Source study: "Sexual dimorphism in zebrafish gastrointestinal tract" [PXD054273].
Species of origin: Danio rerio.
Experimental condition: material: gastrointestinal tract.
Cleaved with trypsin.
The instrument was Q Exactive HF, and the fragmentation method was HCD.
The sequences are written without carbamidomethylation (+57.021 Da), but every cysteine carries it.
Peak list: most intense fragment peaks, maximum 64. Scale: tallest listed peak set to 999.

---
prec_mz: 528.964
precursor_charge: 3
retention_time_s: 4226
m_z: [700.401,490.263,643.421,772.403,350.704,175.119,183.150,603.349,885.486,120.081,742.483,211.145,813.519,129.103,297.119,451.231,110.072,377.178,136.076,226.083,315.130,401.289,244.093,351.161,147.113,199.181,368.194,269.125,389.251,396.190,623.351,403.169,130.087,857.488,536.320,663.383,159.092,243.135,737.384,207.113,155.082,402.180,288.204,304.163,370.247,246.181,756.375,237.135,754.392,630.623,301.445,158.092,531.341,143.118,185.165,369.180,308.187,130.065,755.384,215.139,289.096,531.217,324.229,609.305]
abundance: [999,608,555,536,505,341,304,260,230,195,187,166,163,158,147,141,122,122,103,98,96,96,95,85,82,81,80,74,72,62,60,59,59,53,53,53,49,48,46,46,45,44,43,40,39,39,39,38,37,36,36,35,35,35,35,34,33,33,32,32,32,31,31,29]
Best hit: KLQCLEIPILSDR 0.99
Modified residues: only the fixed ones
Elemental formula: C69H121N19O21S
Theoretical neutral mass: 1583.8705 Da
Share of listed intensity explained: 55%
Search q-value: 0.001
Precursor neutral mass: 1583.870 Da
Cleavage: one end was not made by the enzyme
Order taken from the database: K1-Q3, C4-E6, S11-D12
What each peak is: y1 175.119 | y3 377.178 | y4 490.263 | y5 603.349 | y6 700.401 | y6++ 350.704 | b3 370.247 | b6 772.403 | b7 885.486 | y1-NH3 158.092 | b6-H2O 754.392 | b6-NH3 755.384 | a7 857.488 | IP-CO internal 183.150 | IP internal 211.145 | LE-CO internal 215.139 | LE internal 243.135 | QC internal 289.096 | IPI internal 324.229 | LQC internal 402.180